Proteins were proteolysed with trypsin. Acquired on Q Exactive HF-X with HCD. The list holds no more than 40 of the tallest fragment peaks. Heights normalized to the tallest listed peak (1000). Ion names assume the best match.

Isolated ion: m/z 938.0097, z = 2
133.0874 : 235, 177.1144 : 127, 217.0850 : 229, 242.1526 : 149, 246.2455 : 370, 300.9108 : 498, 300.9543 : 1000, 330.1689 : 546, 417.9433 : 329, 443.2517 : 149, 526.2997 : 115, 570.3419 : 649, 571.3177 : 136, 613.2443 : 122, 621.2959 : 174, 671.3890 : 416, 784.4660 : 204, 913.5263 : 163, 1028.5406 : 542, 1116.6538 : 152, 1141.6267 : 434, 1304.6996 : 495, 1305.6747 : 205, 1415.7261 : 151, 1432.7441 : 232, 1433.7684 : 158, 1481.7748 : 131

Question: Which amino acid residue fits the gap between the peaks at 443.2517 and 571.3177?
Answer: The peaks are 128.0660 apart, matching glutamine (Q) with residue mass 128.0586.

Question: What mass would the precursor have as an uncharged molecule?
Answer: 1874.005 Da, which is the difference m/z − 1.00728 multiplied by 2.

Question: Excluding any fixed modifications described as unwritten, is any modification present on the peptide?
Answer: No modifications to list.

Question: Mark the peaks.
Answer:
570.3419: y5
671.3890: y6
784.4660: y7
913.5263: y8
1028.5406: y9
1141.6267: y10
1304.6996: y11
1432.7441: y12
217.0850: b2
330.1689: b3
443.2517: b4
571.3177: b5
1305.6747: b11
1415.7261: y12-17
242.1526: internal IQ

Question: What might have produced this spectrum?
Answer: TDIIQYLDELTPLANR (confident)

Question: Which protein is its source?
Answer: Shikimate dehydrogenase (NADP(+)) (aroE, A0A9Q3XTT0, Leuconostoc gasicomitatum), residues 66 to 81.

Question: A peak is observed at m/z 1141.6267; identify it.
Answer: The peak at m/z 1141.6267 belongs to y10, i.e. the last 10 residues (LDELTPLANR), charge 1+.

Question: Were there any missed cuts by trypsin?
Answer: The peptide contains none.

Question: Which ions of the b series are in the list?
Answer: b2, b3, b4, b5 and b11.